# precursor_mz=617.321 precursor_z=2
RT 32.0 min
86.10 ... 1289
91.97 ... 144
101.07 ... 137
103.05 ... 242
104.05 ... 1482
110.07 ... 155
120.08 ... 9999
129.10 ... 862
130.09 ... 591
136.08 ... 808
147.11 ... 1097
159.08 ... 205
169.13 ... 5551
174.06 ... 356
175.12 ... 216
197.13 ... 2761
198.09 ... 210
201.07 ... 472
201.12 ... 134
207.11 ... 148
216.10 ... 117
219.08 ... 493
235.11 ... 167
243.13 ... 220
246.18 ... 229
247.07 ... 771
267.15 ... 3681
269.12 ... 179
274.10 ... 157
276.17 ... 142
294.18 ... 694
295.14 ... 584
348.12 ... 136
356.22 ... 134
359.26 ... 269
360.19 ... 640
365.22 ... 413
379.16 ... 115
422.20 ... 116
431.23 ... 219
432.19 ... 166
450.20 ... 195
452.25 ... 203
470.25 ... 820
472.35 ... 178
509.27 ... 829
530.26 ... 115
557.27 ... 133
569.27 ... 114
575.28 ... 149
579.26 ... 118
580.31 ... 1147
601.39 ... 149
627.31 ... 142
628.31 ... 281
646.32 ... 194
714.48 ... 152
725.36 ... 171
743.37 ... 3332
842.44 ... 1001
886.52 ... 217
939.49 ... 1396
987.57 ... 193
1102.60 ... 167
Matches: {"MDTGDIEILVK": "90%"}
PTMs: none
Molecular formula: C53H92N12O19S
Backbone bonds with an ion: 9 of 10
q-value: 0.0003
Neutral mass: 1232.627 Da
Labelled peaks: 86.10: imm L/I, 104.05: imm M, 129.10: y1-H2O, 130.09: y1-NH3, 147.11: y1, 219.08: a2, 246.18: y2, 247.07: b2, 348.12: b3, 359.26: y3, 472.35: y4, 601.39: y5, 714.48: y6, 886.52: y8, 987.57: y9, 1102.60: y10

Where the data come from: The proteins were cleaved with trypsin. Run on Q Exactive, fragmented with HCD.